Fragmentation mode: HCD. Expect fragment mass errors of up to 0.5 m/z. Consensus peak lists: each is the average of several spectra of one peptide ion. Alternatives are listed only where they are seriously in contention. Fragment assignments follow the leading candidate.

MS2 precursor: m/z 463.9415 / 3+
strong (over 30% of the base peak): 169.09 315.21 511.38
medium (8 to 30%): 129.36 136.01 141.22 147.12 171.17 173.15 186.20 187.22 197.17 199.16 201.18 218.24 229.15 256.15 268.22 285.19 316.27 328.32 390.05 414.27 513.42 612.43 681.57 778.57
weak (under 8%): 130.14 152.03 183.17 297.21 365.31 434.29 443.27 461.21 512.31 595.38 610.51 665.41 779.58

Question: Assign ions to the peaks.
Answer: 147.12 -> y1 | 169.09 -> b2-NH3 | 186.20 -> b2 | 201.18 -> y2-NH3 | 218.24 -> y2 | 256.15 -> y5++ | 268.22 -> b3-NH3 | 285.19 -> b3 | 297.21 -> y3-H2O | 315.21 -> y3 | 390.05 -> y8++ | 414.27 -> y4 | 511.38 -> y5 | 512.31 -> y5 isotope | 513.42 -> b5 | 595.38 -> b6-NH3 | 610.51 -> y6 | 612.43 -> b6 | 681.57 -> y7 | 778.57 -> y8 | 779.58 -> y8 isotope

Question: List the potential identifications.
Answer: GQVVEVPAVPVPAK (99%)

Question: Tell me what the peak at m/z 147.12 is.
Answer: mz=147.12; ion=y1; description=the last residue (K), charge 1+